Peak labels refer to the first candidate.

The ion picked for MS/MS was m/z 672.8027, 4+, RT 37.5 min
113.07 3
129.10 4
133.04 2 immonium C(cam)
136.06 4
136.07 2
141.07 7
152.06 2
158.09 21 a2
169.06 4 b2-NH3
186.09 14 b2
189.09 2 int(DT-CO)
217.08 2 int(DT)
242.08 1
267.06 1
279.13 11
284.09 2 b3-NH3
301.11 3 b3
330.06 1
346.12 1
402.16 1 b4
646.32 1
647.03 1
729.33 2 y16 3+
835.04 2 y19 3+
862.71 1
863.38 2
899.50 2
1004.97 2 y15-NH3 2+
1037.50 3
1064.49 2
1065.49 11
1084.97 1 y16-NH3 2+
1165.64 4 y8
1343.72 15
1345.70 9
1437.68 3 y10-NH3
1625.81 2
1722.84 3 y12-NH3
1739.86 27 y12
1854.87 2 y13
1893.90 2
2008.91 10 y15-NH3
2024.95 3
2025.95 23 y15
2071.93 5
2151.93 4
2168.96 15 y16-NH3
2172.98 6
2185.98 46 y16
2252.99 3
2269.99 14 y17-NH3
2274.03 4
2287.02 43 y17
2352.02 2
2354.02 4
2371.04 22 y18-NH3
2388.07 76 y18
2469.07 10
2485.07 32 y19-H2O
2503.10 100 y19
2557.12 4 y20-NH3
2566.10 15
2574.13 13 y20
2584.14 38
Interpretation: NADTTC(cam)GNDWVC(cam)EHRWRQIRN
How sure: 0.90
Elemental formula: C110H166N40O36S2; Share of listed intensity explained: 73%; Observed mass: 2687.182 Da

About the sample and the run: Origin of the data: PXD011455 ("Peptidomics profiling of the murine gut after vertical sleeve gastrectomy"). Sample species: Mus musculus. Experimental condition: extract: 80% acetonitrile supernatant, HLB solid phase extraction, reduced and alkylated peptides. No protease step here; the peptides were measured undigested. Data acquired on Q Exactive.